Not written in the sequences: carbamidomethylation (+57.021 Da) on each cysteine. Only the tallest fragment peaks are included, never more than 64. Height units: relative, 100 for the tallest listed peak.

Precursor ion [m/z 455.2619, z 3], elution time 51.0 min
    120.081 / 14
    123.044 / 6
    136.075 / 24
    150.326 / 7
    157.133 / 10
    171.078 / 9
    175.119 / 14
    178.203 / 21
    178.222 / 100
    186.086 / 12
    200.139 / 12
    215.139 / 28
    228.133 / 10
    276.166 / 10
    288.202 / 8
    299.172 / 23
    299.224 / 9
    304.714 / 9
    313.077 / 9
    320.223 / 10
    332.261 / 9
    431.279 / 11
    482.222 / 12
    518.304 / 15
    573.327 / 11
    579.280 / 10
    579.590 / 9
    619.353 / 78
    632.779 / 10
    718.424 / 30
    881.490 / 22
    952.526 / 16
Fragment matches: [(175.119, "y1"), (276.166, "y2"), (518.304, "y3"), (619.353, "y4"), (718.424, "y5"), (881.490, "y6"), (952.526, "y7"), (299.172, "b3"), (157.133, "a2"), (186.086, "int AN"), (200.139, "int NL-CO"), (228.133, "int NL"), (136.075, "immonium Y")]
Top hit: IANLAYVTK(+114.04)TR
Assignment confidence: 0.99
Modifications: a diglycine remnant of ubiquitin on K9 | Chemical formula: C60H102N18O18 | Calculated mass: 1362.7619 Da | Mass error: +1.4 ppm | Intensity explained: 48% | Backbone bonds with an ion: 8 of 10 | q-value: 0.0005 | From protein: Helicase MOV-10 (MOV10, Q9HCE1) | Position in protein: 63-73 | Neutral mass: 1362.764 Da | Residues whose order the peaks leave open: I1-N3

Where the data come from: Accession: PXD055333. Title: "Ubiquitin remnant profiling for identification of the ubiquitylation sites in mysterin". The sample is from Homo sapiens. Recorded for this sample: strain: HEK293T; material: cells; extract: K-ε-GG ubiquitin remnant peptide enrichment. Enzymatic digestion was performed using trypsin. Instrument and fragmentation method: Orbitrap Fusion Lumos, HCD.